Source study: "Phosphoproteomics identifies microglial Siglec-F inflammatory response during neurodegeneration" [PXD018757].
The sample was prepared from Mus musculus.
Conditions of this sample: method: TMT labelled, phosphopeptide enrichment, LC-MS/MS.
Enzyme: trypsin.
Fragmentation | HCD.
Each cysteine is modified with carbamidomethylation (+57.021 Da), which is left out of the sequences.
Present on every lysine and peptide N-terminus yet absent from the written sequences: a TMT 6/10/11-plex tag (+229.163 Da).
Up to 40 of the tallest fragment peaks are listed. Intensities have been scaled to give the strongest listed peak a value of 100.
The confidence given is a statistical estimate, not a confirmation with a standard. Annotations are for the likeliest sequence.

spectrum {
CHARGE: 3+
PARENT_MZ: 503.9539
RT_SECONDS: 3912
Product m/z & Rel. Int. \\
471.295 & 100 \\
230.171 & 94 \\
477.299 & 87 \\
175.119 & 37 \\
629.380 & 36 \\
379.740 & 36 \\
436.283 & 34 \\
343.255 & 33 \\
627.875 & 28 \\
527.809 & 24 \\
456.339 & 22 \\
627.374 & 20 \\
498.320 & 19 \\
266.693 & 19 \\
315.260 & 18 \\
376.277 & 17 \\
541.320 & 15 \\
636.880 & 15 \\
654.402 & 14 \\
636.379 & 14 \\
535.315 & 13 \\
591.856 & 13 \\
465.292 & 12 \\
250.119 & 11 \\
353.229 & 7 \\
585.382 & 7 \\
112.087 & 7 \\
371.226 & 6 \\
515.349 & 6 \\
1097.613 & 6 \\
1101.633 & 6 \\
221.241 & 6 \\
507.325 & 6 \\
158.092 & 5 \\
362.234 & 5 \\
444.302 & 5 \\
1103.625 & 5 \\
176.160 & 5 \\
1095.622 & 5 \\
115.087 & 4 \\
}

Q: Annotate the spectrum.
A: 376.277 y1 +K, 266.693 y2^2+ +R, 379.740 y4^2+ +PE, 343.255 b1 +I, 456.339 b2 +I, 585.382 b3 +E, 515.349 y2-NH3, 371.226 y4-NH3^2+, 535.315 y7-H3PO4^2+, 654.402 b4-H3PO4, 315.260 a1, 471.295 precursor-H3PO4^3+, 112.087 imm. R-NH3, 230.171 cleaved tag

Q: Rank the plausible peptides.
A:
1) IIES(ph)PERK	almost certain, 99%

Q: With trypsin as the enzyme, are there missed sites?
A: 1 left uncut: after R7.

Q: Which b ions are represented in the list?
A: b1, b2 and b3.